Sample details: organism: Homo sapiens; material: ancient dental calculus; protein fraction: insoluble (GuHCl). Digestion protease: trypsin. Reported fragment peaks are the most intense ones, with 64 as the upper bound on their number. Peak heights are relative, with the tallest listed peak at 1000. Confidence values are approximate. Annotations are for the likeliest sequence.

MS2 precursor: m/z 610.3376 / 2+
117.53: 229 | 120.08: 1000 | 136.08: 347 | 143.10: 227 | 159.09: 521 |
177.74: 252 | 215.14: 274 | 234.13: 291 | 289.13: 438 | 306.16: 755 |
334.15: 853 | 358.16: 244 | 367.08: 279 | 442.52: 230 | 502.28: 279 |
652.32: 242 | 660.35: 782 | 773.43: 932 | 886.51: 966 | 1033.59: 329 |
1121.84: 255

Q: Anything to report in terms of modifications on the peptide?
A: Negative.

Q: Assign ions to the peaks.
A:
- y2 +MR, 306.16
- y4 +PV, 502.28
- y6 +SA, 660.35
- y7 +L, 773.43
- y8 +L, 886.51
- y9 +F, 1033.59
- b2 +WF, 334.15
- y2-NH3, 289.13
- imm. F, 120.08
- imm. W, 159.09

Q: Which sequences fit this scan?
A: {"WFLLSAPVMR": 0.99}